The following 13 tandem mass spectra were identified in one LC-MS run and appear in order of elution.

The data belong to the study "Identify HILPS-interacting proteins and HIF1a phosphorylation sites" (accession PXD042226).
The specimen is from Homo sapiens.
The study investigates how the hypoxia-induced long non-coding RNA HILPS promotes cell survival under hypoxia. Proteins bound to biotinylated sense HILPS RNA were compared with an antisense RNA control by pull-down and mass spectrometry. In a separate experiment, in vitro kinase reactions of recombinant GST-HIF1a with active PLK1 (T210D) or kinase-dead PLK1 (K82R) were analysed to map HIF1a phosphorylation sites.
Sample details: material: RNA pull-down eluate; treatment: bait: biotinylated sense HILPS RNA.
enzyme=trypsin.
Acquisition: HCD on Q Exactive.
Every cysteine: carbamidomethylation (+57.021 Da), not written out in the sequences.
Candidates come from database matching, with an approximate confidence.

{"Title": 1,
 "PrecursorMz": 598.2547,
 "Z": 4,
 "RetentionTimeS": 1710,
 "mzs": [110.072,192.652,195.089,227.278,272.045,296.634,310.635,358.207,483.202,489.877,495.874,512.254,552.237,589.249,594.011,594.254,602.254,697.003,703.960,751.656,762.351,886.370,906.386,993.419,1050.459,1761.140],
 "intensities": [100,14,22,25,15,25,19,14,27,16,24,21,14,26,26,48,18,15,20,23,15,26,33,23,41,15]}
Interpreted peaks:
- y4, 512.25
- y6, 762.35
- y8, 906.39
- y9, 993.42
- y10, 1050.46
- y11^2, 594.25
- y23^3, 751.66
- b2, 195.09
- b6, 483.20
- b7^2, 310.64
- b13^2, 602.25
- prec-17^4, 594.01
- immonium H, 110.07
ID: HGSGSGHSSSHGQHGSGSSYSYSR [0.90]
Protein match: Hornerin (HRNR, Q86YZ3)
Species: Homo sapiens
Residues the ladder does not order: S3-G6, S8-Q13, G17-S18, S19-Y20, S21-R24

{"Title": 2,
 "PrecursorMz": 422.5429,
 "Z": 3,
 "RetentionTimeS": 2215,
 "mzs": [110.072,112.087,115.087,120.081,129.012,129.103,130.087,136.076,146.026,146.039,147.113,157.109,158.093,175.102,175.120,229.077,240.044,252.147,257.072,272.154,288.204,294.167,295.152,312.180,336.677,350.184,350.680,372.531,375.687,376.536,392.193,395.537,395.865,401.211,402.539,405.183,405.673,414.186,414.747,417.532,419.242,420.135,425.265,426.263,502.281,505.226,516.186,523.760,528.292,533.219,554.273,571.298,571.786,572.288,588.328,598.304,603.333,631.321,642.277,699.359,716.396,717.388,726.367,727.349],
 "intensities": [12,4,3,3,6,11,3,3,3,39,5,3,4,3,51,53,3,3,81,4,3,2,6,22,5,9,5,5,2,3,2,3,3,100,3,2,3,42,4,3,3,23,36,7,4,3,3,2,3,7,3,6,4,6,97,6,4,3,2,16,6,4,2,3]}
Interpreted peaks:
- y1, 175.12
- y2, 288.20
- y3, 419.24
- b2^2, 157.11
- b4, 571.30
- y1-17, 158.09
- y4-64, 502.28
- b4-17, 554.27
- prec-64^3, 401.21
- immonium R-17, 112.09
ID: RREEEM(+15.99)MIR [0.85]
Protein match: Splicing factor, proline- and glutamine-rich (SFPQ, P23246)
Species: Homo sapiens
Residues the ladder does not order: E5-M6

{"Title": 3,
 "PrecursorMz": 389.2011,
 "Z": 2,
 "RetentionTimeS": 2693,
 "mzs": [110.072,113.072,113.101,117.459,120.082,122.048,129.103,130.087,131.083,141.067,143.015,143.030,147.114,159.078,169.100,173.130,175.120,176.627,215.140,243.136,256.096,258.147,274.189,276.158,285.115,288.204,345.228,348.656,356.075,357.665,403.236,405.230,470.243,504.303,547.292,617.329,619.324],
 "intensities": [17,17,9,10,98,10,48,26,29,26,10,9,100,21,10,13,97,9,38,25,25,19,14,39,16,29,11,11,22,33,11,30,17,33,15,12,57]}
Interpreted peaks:
- y1, 175.12
- y2, 274.19
- y3, 405.23
- y4, 504.30
- y5, 619.32
- b2, 159.08
- b2-18, 141.07
- b3-18, 256.10
- a2, 131.08
ID: GTDVMVR [0.98]
Protein match: General transcription factor 3C polypeptide 1 (GTF3C1, Q12789)
Species: Homo sapiens
Residues the ladder does not order: G1-T2

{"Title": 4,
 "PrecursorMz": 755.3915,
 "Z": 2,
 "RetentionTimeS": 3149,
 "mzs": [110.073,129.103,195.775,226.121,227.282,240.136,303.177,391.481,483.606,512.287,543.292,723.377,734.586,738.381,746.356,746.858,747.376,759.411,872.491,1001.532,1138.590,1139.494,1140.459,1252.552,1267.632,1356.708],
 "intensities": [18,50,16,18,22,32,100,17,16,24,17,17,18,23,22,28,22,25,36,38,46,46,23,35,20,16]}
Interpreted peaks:
- y2, 303.18
- y6, 759.41
- y7, 872.49
- y8, 1001.53
- y9, 1138.59
- y10, 1267.63
- b2-17, 226.12
- immonium H, 110.07
ID: NKEHEIEVIDQR [0.99]
Protein match: YEATS domain-containing protein 2 (YEATS2, Q9ULM3)
Species: Homo sapiens
Residues the ladder does not order: N1-K2, E7-D10, Q11-R12

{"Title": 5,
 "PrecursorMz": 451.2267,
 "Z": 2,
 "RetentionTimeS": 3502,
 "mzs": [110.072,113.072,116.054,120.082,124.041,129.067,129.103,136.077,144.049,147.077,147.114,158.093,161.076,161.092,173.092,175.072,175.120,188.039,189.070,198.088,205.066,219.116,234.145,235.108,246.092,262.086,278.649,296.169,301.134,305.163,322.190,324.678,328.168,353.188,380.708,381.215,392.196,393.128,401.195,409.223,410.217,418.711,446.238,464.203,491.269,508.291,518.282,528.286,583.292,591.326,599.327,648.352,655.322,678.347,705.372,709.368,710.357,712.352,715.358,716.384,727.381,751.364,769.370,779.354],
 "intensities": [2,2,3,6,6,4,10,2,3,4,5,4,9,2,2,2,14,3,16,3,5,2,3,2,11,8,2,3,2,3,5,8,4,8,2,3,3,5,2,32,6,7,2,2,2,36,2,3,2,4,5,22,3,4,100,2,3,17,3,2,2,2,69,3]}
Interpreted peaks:
- y1, 147.11
- y2, 234.15
- y3, 381.22
- y4, 528.29
- y5, 599.33
- y6, 727.38
- b2, 175.07
- y1-18, 129.10
- y6-18, 709.37
- y6-17, 710.36
- a2, 147.08
- immonium F, 120.08
ID: SSQAFFSK [0.90]
Protein match: U3 small nucleolar ribonucleoprotein protein MPP10 (MPHOSPH10, O00566)
Species: Homo sapiens
Residues the ladder does not order: none
Probably co-isolated: MGGM(+15.99)VSFR, 2+, precursor 450.71. Ions: y1 175.12, b2 189.07, b3 246.09, y2 322.19, b4 393.13, y3 409.22, y4 508.29, y5 655.32, y6 712.35, y7 769.37

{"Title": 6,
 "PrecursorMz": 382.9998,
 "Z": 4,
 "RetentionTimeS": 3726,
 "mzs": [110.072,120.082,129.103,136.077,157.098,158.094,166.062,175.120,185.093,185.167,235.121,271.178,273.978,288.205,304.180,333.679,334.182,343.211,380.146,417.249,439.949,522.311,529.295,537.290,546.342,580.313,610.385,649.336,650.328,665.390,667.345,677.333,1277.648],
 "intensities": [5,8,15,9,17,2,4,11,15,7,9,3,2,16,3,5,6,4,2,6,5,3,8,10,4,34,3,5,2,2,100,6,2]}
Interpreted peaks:
- y1, 175.12
- y4, 537.29
- y5, 665.39
- y9^2, 546.34
- y10^2, 610.39
- y1-17, 158.09
- a2, 185.17
- immonium H, 110.07
ID: IVPKSLLLKPHQR [0.90]
Protein match: Serine/threonine-protein kinase PLK1 (PLK1, P53350)
Species: Homo sapiens
Residues the ladder does not order: I1-P3, S5-L8, P10-Q12

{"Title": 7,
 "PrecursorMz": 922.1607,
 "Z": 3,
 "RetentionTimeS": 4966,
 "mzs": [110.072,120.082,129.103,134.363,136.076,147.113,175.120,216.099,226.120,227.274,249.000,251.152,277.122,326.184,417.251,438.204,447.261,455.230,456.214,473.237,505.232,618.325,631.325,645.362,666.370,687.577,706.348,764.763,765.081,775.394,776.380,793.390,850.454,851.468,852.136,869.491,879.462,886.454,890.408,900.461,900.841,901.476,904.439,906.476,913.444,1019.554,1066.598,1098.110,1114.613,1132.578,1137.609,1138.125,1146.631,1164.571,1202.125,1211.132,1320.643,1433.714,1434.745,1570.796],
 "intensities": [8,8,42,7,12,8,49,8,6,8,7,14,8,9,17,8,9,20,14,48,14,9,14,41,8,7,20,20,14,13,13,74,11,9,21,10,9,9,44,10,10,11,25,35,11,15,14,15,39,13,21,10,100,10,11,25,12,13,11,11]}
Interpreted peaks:
- y1, 147.11
- y9, 1132.58
- y11, 1320.64
- y12, 1433.71
- y13, 1570.80
- y19^2, 1098.11
- y20^2, 1146.63
- y21^2, 1211.13
- b2, 216.10
- b4, 473.24
- b12^2, 666.37
- y1-18, 129.10
- y20-18^2, 1137.61
- y20-17^2, 1138.13
- y21-18^2, 1202.13
- b3-18, 326.18
- b4-18, 455.23
- b4-17, 456.21
- immonium H, 110.07
ID: NTKEPPLSLTIHLTSPVVREEM(+15.99)EK [0.90]
Protein match: Interleukin enhancer-binding factor 3 (ILF3, Q12906)
Species: Homo sapiens
Residues the ladder does not order: N1-T2, P6-I11, T14-S15, P16-E23

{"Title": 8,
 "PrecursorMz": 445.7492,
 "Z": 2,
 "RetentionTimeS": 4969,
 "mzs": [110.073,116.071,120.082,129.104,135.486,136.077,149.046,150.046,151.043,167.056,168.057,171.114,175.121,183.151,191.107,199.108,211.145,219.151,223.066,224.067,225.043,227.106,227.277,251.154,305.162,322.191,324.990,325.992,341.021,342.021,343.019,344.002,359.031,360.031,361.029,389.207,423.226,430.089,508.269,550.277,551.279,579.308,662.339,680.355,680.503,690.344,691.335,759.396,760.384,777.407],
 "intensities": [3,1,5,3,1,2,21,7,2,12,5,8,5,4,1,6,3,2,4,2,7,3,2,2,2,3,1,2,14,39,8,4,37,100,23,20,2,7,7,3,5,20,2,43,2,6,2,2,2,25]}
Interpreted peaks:
- y1, 175.12
- y2, 322.19
- y3, 508.27
- y4, 579.31
- y5, 680.36
- y6, 777.41
- y6^2, 389.21
- b2, 211.15
- y2-17, 305.16
- y5-18, 662.34
- y6-18, 759.40
- y6-17, 760.38
- a2, 183.15
- immonium F, 120.08
ID: IPTAWFR [0.99]
Protein match: Obscurin-like protein 1 (OBSL1, O75147)
Species: Homo sapiens
Residues the ladder does not order: none

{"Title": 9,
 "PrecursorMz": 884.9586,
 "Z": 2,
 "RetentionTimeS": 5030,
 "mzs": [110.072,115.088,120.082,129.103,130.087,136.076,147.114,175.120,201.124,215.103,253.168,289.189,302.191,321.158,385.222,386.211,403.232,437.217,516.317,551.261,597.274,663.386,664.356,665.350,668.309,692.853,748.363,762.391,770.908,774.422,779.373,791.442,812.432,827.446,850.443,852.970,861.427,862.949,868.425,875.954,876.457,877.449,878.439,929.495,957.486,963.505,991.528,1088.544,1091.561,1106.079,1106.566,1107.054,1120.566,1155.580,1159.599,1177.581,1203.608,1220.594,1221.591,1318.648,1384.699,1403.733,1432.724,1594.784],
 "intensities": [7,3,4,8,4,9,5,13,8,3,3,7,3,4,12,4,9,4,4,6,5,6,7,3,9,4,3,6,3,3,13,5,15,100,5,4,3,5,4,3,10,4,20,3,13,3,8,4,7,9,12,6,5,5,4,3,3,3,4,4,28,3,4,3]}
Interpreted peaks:
- y1, 175.12
- y6, 812.43
- y8, 1088.54
- y9, 1159.60
- y12, 1384.70
- y12^2, 692.85
- y13^2, 770.91
- y14^2, 827.45
- b3, 385.22
- b9, 957.49
- b11, 1155.58
- b12, 1318.65
- b14, 1594.78
- y2-17, 321.16
- y13-17^2, 762.39
- a2, 201.12
- a9, 929.50
- prec-18^2, 875.95
- prec-17^2, 876.46
- immonium F, 120.08
- immonium Y, 136.08
ID: DIRPGAAFEPTYIYR [0.99]
Protein match: Ubiquitin carboxyl-terminal hydrolase 10 (USP10, Q14694)
Species: Homo sapiens
Residues the ladder does not order: P4-A6, F8-E9, P10-T11, I13-Y14

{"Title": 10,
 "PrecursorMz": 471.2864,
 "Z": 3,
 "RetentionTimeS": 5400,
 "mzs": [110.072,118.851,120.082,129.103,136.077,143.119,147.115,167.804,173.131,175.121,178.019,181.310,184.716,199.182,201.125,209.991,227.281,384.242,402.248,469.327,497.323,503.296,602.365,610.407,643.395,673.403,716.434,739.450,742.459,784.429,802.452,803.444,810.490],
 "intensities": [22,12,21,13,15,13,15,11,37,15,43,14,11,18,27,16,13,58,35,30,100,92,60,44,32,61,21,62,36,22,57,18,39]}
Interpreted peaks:
- y1, 175.12
- y3, 402.25
- y4, 503.30
- y5, 602.37
- y6, 673.40
- y7, 802.45
- b3, 384.24
- b4, 497.32
- b5, 610.41
- b6, 739.45
- b7, 810.49
- y7-18, 784.43
- a4, 469.33
- internal-VT-28, 173.13
- internal-VT, 201.13
ID: RNLIIEAVTNLR [0.99]
Protein match: General transcription factor 3C polypeptide 1 (GTF3C1, Q12789)
Species: Homo sapiens
Residues the ladder does not order: R1-L3, N10-L11

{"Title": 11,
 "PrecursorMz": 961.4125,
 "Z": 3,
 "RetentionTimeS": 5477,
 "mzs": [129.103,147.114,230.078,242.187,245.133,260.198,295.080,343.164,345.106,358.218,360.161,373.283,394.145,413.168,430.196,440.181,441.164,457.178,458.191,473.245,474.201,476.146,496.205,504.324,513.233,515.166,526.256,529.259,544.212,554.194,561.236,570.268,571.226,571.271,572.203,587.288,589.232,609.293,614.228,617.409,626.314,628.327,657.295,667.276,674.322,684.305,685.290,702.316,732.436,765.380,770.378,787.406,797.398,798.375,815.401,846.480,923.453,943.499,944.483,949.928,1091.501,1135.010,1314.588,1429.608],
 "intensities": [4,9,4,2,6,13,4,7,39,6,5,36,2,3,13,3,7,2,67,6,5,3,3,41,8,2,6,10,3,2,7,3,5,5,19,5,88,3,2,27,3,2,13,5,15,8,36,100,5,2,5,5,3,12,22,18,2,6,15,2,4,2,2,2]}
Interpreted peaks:
- y4, 529.26
- y5, 628.33
- y6, 765.38
- y8, 923.45
- y11, 1314.59
- y12, 1429.61
- y17^2, 949.93
- y19^2, 1091.50
- y20^2, 1135.01
- b2, 295.08
- b4, 515.17
- b5, 614.23
- b3-64, 394.15
ID: M(+15.99)M(+15.99)YGVSPWGDSPIDFEDSAHVPCPR [0.90]
Protein match: Acetyl-CoA carboxylase 1 (ACACA, Q13085)
Species: Homo sapiens
Residues the ladder does not order: Y3-G4, P7-W8, G9-I13, F15-D17, S18-A19, P22-R25

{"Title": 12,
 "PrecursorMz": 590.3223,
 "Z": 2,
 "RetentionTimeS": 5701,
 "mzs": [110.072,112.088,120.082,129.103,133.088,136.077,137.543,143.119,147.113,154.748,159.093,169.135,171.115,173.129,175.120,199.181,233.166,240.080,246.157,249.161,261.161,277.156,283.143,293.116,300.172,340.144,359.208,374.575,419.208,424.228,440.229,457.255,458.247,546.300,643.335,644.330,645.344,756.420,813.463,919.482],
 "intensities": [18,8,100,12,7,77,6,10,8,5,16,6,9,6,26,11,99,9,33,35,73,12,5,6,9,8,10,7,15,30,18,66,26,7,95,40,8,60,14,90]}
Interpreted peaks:
- y1, 175.12
- y2, 246.16
- y4, 457.26
- y5, 643.34
- y6, 756.42
- y7, 919.48
- b2, 261.16
- b3, 424.23
- y4-17, 440.23
- a2, 233.17
- internal-LY-28, 249.16
- internal-LY, 277.16
- internal-PNA, 283.14
- internal-IW, 300.17
- immonium R-17, 112.09
- immonium F, 120.08
- immonium Y, 136.08
- immonium W, 159.09
ID: FLYIWPNAR [0.99]
Protein match: Methylcrotonoyl-CoA carboxylase beta chain, mitochondrial (MCCC2, Q9HCC0)
Species: Homo sapiens
Residues the ladder does not order: F1-L2, P6-N7

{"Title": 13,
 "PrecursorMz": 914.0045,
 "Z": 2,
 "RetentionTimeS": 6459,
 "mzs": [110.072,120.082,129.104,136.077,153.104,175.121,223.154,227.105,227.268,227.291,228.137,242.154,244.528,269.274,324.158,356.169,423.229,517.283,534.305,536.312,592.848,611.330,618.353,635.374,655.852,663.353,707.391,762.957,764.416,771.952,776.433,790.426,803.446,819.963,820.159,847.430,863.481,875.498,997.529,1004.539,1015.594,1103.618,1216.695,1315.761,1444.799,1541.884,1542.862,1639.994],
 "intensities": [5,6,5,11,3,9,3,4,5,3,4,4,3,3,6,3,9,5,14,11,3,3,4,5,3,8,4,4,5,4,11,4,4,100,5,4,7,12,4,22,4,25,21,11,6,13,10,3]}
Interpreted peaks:
- y1, 175.12
- y4, 534.31
- y5, 663.35
- y6, 776.43
- y7, 875.50
- y8, 1004.54
- y9, 1103.62
- y10, 1216.70
- y11, 1315.76
- y12, 1444.80
- y13, 1541.88
- y14^2, 819.96
- y4-17, 517.28
- internal-PE, 227.11
- internal-PPE, 324.16
- internal-PPEV, 423.23
- internal-PPEVI, 536.31
- internal-PPEVIV, 635.37
- immonium Y, 136.08
ID: STPPEVIVEVLEPYVR [0.99]
Protein match: RNA-binding protein 6 (RBM6, P78332)
Species: Homo sapiens
Residues the ladder does not order: S1-T2, P13-V15